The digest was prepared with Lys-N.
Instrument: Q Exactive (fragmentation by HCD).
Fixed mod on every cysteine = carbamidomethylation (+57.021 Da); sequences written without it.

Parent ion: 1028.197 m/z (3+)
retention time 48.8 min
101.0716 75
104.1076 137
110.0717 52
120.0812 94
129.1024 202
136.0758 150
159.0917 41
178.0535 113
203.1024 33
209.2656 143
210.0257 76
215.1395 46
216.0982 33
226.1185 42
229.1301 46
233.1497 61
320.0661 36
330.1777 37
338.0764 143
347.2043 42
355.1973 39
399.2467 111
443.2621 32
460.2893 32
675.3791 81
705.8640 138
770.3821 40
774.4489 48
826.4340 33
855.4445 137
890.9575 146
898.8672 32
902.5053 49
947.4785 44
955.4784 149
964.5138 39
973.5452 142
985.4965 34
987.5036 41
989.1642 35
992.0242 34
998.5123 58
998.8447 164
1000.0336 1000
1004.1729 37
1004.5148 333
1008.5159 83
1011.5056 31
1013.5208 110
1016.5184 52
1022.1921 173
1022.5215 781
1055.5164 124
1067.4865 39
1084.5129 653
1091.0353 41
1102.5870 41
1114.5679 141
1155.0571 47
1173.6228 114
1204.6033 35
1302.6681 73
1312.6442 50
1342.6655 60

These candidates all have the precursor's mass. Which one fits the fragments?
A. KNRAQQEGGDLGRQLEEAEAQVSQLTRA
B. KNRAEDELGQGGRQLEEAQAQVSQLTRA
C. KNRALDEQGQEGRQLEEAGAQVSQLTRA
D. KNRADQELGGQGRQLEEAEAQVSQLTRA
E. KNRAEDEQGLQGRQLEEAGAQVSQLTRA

A (KNRAQQEGGDLGRQLEEAEAQVSQLTRA). Matched fragment ions of the b and y series: 23 for A, 14 for B, 13 for C, 19 for D and 12 for E.

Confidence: firm
Fragment assignments: Imm-Q = 101.0716, int LT = 215.1395, int SQ = 216.0982, b2-NH3 = 226.1185, y2-NH3 = 229.1301, y3-NH3 = 330.1777, y3 = 347.2043, b3 = 399.2467, y4-NH3 = 443.2621, y4 = 460.2893, y6 = 675.3791, b13++ = 705.8640, y7 = 774.4489, b15++ = 826.4340, b7 = 855.4445, b16++ = 890.9575, y8 = 902.5053, y26+++ = 947.4785, b17++ = 955.4784, y9 = 973.5452, y27+++ = 985.4965, y18++ = 1000.0336, precursor-H2O+++ = 1022.1921, precursor-NH3+++ = 1022.5215, b19++ = 1055.5164, b10-NH3 = 1067.4865, b10 = 1084.5129, b20++ = 1091.0353, y10 = 1102.5870, y21++ = 1114.5679, b21++ = 1155.0571, y11 = 1173.6228, b22++ = 1204.6033, y12 = 1302.6681, y25++ = 1342.6655